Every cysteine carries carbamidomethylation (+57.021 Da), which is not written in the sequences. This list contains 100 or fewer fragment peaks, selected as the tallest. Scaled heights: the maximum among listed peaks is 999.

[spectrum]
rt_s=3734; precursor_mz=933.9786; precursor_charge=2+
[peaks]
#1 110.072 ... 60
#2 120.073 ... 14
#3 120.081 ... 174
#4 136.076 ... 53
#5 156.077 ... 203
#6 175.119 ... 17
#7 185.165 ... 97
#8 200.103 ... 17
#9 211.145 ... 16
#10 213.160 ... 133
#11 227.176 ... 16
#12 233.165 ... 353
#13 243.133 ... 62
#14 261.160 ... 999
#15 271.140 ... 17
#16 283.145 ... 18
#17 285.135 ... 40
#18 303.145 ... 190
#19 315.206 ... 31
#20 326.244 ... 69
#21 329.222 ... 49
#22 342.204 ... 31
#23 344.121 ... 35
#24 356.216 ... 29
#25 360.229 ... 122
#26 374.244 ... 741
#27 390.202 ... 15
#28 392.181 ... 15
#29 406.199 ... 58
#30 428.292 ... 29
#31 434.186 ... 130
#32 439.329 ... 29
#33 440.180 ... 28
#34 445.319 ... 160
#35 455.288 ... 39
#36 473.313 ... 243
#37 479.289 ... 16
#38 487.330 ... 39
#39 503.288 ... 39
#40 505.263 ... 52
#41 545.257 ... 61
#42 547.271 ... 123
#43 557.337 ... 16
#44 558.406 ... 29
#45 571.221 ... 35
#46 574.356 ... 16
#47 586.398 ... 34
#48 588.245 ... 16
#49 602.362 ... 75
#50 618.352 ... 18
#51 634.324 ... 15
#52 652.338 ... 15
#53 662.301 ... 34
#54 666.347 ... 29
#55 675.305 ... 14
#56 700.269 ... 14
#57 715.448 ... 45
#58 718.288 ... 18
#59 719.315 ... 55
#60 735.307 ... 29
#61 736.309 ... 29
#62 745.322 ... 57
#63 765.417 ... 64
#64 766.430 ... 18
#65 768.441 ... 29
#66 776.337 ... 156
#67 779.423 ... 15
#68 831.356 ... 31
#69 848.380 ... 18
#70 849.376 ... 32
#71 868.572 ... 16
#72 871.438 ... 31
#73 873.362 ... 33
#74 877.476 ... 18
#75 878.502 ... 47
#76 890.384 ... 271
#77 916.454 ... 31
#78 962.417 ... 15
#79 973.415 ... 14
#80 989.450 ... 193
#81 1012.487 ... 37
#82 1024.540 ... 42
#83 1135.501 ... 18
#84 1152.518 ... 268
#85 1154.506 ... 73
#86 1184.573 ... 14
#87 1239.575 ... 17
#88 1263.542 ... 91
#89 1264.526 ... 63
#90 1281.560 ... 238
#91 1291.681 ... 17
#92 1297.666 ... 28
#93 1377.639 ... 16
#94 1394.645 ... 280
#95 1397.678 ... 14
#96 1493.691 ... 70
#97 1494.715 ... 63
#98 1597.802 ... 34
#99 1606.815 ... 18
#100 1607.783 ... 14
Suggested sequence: LFLVIEYVNGGDLMFH
Estimated confidence: 99%
Mods: none | Molecular formula: C89H131N19O23S | Error: +2.2 ppm | Explained intensity: 79% | Bonds covered: 14 of 15 | Protein: Protein kinase C zeta type (PRKCZ, Q05513) | Taxon: Homo sapiens
Labelled peaks: 156.077 is y1; 303.145 is y2; 434.186 is y3; 547.271 is y4; 662.301 is y5; 719.315 is y6; 776.337 is y7; 890.384 is y8; 989.450 is y9; 1152.518 is y10; 1281.560 is y11; 1394.645 is y12; 261.160 is b2; 374.244 is b3; 473.313 is b4; 586.398 is b5; 715.448 is b6; 878.502 is b7; 285.135 is y2-H2O; 873.362 is y8-NH3; 1135.501 is y10-NH3; 1263.542 is y11-H2O; 1264.526 is y11-NH3; 233.165 is a2; 445.319 is a4; 558.406 is a5; 185.165 is int(LV-CO); 213.160 is int(LV); 243.133 is int(IE); 271.140 is int(VNG); 326.244 is int(LVI); 342.204 is int(VIE); 344.121 is int(NGGD); 360.229 is int(FLV); 392.181 is int(EYV); 406.199 is int(IEY); 455.288 is int(LVIE); 505.263 is int(VIEY); 110.072 is immonium H; 120.081 is immonium F; 136.076 is immonium Y

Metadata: Sample organism: Homo sapiens. The method of fragmentation was HCD.